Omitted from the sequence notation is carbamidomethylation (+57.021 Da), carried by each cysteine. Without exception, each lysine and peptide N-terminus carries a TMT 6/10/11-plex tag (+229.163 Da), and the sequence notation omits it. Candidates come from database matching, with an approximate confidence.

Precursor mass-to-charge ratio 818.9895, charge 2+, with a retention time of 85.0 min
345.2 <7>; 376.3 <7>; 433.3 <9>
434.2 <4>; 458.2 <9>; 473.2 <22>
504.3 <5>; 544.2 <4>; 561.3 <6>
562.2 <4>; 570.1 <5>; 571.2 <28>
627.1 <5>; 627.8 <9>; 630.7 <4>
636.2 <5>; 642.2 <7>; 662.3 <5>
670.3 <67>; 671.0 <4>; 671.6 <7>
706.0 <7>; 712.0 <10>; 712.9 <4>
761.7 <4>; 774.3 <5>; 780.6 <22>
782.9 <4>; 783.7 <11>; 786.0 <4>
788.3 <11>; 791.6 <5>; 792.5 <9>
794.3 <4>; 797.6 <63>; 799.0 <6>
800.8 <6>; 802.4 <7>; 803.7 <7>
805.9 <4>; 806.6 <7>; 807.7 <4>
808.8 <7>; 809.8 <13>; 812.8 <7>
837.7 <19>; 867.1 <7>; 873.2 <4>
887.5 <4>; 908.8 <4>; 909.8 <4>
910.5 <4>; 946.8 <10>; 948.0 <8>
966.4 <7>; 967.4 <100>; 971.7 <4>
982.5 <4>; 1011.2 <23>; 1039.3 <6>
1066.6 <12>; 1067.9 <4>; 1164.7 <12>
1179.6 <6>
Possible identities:
1) DILVPSFYPK, 99%
Mods: only the fixed ones | Elemental formula: C74[13C]8H127N13[15N]2O19 | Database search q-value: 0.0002 | Species: Mus musculus | Residues whose order the peaks leave open: P5-F7
Ions assigned:
345.2 <7> (b1); 376.3 <7> (y1); 433.3 <9> (none)
434.2 <4> (none); 458.2 <9> (b2); 473.2 <22> (y2)
504.3 <5> (none); 544.2 <4> (none); 561.3 <6> (none)
562.2 <4> (none); 570.1 <5> (none); 571.2 <28> (b3)
627.1 <5> (none); 627.8 <9> (none); 630.7 <4> (none)
636.2 <5> (y3); 642.2 <7> (none); 662.3 <5> (none)
670.3 <67> (b4); 671.0 <4> (none); 671.6 <7> (none)
706.0 <7> (none); 712.0 <10> (none); 712.9 <4> (none)
761.7 <4> (none); 774.3 <5> (none); 780.6 <22> (none)
782.9 <4> (none); 783.7 <11> (none); 786.0 <4> (none)
788.3 <11> (none); 791.6 <5> (none); 792.5 <9> (none)
794.3 <4> (none); 797.6 <63> (none); 799.0 <6> (none)
800.8 <6> (none); 802.4 <7> (none); 803.7 <7> (none)
805.9 <4> (none); 806.6 <7> (none); 807.7 <4> (none)
808.8 <7> (none); 809.8 <13> (precursor-H2O++); 812.8 <7> (none)
837.7 <19> (none); 867.1 <7> (none); 873.2 <4> (none)
887.5 <4> (none); 908.8 <4> (none); 909.8 <4> (none)
910.5 <4> (none); 946.8 <10> (none); 948.0 <8> (none)
966.4 <7> (none); 967.4 <100> (y6); 971.7 <4> (none)
982.5 <4> (none); 1011.2 <23> (none); 1039.3 <6> (none)
1066.6 <12> (y7); 1067.9 <4> (none); 1164.7 <12> (b8)
1179.6 <6> (y8)

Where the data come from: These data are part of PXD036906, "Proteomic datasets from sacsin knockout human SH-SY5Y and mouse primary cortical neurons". In terms of species, the sample is from Mus musculus. The proteins underwent trypsin digestion. The experiment used CID for fragmentation. MS2 resolution: low (0.5 m/z tolerance).